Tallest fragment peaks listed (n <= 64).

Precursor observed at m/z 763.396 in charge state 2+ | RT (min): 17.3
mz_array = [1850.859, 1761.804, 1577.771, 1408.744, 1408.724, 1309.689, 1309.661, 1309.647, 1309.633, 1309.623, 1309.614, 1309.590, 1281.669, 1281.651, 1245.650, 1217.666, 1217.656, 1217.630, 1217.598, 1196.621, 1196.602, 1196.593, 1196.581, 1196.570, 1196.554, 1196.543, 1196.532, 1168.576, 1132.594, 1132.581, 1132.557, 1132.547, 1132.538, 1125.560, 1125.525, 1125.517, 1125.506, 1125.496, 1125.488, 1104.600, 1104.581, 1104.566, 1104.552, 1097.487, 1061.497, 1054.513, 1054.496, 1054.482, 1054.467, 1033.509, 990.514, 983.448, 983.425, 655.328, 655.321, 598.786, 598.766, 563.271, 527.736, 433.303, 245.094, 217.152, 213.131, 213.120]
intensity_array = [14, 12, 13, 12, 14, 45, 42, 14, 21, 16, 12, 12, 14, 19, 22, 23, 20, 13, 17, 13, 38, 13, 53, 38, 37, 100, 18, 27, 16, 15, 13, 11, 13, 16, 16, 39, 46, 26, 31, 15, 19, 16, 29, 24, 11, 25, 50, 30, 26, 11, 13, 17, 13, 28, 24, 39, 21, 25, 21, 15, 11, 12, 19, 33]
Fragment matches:
217.152 → y2 +VV
1054.482 → b9
527.736 → b9²⁺
1125.517 → b10 +A
563.271 → b10²⁺
1196.554 → b11 +A
598.786 → b11²⁺
1309.633 → b12 +I
655.321 → b12²⁺
1408.724 → b13 +V
1132.557 → b11-CH4SO
1281.651 → a12
Sequences that fit:
- APM(ox)YYRGAQAAIVV | highly likely, 90%
Intensity explained: 20%; Bonds covered: 5 of 13; Precursor neutral mass: 1524.777 Da; Order taken from the database: A1-Q9

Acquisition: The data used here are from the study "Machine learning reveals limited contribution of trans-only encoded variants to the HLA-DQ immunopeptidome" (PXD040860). This one is from Homo sapiens. Sample conditions: run type: fraction series; strain: IHW09090; material: HLA-homozygous B lymphoblastoid cells; medium: RPMI with 15% fetal bovine serum and sodium pyruvate; extract: HLA-DQ-bound peptides (SPVL3 antibody affinity eluate); fraction: RP-HPLC fraction 21. No protease step here; the peptides were measured undigested. The spectra were recorded on TripleTOF 5600.